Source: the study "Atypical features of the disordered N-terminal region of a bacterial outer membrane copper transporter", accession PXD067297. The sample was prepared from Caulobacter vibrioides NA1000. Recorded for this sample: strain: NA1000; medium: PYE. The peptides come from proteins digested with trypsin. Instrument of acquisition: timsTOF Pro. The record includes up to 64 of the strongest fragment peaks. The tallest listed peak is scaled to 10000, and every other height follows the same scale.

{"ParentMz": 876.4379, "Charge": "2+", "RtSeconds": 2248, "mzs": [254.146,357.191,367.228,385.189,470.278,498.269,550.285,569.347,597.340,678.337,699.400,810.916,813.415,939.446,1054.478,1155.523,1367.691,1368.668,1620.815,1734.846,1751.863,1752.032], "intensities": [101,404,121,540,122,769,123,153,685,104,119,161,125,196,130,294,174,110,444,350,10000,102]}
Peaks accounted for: 385.189 -> b_4, 470.278 -> a_5, 498.269 -> b_5, 550.285 -> y_6, 569.347 -> a_6, 597.340 -> b_6, 678.337 -> y_7, 810.916 -> y_16^2+, 813.415 -> b_8, 939.446 -> y_9, 1054.478 -> y_10, 1155.523 -> y_11, 1367.691 -> y_13, 1620.815 -> y_16, 1751.863 -> precursor
Sequence: MPGVLVTDFNQGTTSGK 99%
PTMs: none
Molecular formula: C75H122N20O26S
Error: +3.0 ppm
Explained intensity: 91%
Cleavages seen: 8 of 16
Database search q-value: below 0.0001
Order not fixed by the main ion series: P2-V4, F9-N10, G12-K17